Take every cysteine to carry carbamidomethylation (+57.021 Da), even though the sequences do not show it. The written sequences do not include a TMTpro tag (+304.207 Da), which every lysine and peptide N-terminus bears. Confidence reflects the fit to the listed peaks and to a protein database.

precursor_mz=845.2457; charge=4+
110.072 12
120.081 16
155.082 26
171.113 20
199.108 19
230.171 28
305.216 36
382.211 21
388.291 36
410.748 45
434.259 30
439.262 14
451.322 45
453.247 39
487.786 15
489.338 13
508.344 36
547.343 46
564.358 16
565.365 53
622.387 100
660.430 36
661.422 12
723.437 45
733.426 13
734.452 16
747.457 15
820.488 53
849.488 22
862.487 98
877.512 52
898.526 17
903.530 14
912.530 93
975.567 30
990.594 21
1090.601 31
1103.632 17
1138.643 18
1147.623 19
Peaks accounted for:
- 155.082: internal PG
- 171.113: internal GI
- 199.108: internal PT
- 305.216: intact tag
- 382.211: internal PGLN
- 410.748: y6(2+)
- 434.259: b1
- 439.262: y7(2+)
- 451.322: y1
- 453.247: internal PGLNA
- 508.344: y2
- 547.343: b2
- 565.365: y3
- 622.387: y4
- 660.430: b3
- 723.437: y5
- 747.457: b4
- 820.488: y6
- 862.487: b5
- 877.512: y7
- 903.530: b11-NH3(2+)
- 975.567: b6
- 990.594: y8
Suggested sequence: EILSDINGIMKPGLNAILGPTGGGK (prob. 0.90)
Elemental formula: C132[13C]21H260N32[15N]6O43S
Theoretical neutral mass: 3376.9574 Da
Explained intensity: 69%
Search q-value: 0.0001
Order not shown by the fragments: N7-I17

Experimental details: The material is from Mus musculus. Digestion enzyme: trypsin. These spectra were measured on Orbitrap Fusion Lumos.